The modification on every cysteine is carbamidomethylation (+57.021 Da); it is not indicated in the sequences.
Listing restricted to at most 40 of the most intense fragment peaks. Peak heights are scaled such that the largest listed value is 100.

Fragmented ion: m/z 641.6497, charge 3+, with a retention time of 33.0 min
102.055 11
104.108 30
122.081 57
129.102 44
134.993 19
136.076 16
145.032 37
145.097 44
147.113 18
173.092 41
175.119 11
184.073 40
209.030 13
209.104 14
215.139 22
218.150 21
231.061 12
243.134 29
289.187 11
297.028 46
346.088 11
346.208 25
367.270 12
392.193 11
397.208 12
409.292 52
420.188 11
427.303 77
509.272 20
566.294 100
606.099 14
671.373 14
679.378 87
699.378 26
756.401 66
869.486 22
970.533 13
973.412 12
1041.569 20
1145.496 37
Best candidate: TAIKDAAEDDDVIGYGAAK (confident, 99%)
PTMs: none; Mass error: +0.2 ppm; Share of listed intensity explained: 43%; Cleavages seen: 10 of 18; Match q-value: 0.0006; From protein: Uncharacterized protein (BOX15_Mlig032554g6, A0A267H4V9); Measured neutral mass: 1921.927 Da; Order taken from the database: T1-A2, I3-A7, E8-D11
Peak labels:
102.055 11 immonium E
104.108 30 none
122.081 57 none
129.102 44 y1-H2O
134.993 19 none
136.076 16 immonium Y
145.032 37 none
145.097 44 y3++
147.113 18 y1
173.092 41 b2
175.119 11 none
184.073 40 none
209.030 13 none
209.104 14 none
215.139 22 none
218.150 21 y2
231.061 12 none
243.134 29 none
289.187 11 y3
297.028 46 none
346.088 11 internal DDD
346.208 25 y4
367.270 12 none
392.193 11 none
397.208 12 none
409.292 52 none
420.188 11 none
427.303 77 none
509.272 20 y5
566.294 100 y6
606.099 14 none
671.373 14 b7
679.378 87 y7
699.378 26 none
756.401 66 none
869.486 22 none
970.533 13 none
973.412 12 none
1041.569 20 none
1145.496 37 b11

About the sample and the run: Taxonomy: Macrostomum lignano. Footprint, tail tissue or PNA pull-down proteins reduced (DTT), alkylated (iodoacetamide), digested with trypsin, chymotrypsin, V8, LysC or LysN, ZipTip C18 cleanup; nano-HPLC C18 column coupled to Q Exactive. The sample: strain: DV1. Digestion protease: trypsin. Instrument and fragmentation method: Q Exactive, HCD.